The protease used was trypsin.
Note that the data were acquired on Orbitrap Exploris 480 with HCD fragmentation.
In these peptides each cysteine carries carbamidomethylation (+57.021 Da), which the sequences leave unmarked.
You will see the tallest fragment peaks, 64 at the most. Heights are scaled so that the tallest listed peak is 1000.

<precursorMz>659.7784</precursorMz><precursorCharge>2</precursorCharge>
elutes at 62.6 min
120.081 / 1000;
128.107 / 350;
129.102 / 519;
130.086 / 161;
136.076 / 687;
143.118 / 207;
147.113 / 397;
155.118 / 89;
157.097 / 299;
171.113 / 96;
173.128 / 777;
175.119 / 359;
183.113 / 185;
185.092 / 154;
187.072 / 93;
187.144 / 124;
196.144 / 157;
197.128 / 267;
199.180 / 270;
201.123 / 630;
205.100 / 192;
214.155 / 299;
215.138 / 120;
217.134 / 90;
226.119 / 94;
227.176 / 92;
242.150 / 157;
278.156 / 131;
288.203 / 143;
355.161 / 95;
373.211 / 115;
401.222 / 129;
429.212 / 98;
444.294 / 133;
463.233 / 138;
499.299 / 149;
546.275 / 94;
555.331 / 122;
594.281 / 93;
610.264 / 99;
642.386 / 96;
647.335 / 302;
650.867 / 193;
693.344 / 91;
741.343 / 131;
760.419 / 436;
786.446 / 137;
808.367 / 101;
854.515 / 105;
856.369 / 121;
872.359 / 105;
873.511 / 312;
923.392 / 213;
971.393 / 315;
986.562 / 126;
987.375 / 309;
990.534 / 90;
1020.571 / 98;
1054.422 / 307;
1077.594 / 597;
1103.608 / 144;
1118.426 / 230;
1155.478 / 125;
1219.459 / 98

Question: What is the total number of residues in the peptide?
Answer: It has 11 residues.

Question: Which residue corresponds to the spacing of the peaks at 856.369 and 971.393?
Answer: The difference is 115.024, which corresponds to aspartate (D), residue mass 115.027.

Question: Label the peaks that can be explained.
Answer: 147.113 -> y1 | 278.156 -> y2 | 463.233 -> y4 | 594.281 -> y5 | 741.343 -> y6 | 856.369 -> y7 | 971.393 -> y8 | 1118.426 -> y9 | 201.123 -> b2 | 129.102 -> y1-H2O | 130.086 -> y1-NH3 | 1155.478 -> y10-CH4SO | 183.113 -> b2-H2O | 173.128 -> a2 | 120.081 -> imm F

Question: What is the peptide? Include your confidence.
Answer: VTM(ox)DDFMNAMK
Confidence: fairly confident